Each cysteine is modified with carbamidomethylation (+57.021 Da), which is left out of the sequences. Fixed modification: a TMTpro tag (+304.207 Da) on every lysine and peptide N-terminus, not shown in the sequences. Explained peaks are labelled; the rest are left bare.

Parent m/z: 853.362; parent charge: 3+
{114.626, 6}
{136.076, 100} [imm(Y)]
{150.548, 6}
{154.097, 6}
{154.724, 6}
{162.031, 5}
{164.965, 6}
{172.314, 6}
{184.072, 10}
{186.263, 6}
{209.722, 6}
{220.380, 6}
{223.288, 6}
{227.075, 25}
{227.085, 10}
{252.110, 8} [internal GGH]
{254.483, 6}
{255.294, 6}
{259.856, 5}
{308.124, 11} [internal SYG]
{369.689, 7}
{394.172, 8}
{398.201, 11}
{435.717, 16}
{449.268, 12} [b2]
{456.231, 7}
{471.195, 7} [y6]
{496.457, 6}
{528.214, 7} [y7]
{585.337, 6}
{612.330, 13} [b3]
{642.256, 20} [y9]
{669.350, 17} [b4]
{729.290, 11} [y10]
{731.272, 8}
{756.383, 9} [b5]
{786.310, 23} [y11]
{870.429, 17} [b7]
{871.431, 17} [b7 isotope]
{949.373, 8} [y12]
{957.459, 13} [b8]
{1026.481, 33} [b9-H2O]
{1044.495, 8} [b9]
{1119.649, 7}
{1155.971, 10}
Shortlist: {"GSYGSGGSSYGSGGGSYGSGGGGGGHGS": "fairly confident, 90%"}
Formula: C97[13C]7H149N31[15N]2O43
Monoisotopic mass: 2557.0663 Da
Share of listed intensity explained: 61%
Bond coverage: 13 of 27
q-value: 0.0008
Organism: Homo sapiens
Neutral mass: 2557.064 Da
Residues whose order the peaks leave open: G1-S2, Y10-S16, G23-S28

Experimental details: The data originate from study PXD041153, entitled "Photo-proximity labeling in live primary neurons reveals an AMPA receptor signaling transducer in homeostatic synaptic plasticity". The specimen is from Rattus norvegicus. Sample details: material: primary neurons. The protease here was trypsin. Acquisition was done on Orbitrap Exploris 480. Multiply charged fragments may be listed at their singly charged m/z, since the data were charge-deconvoluted.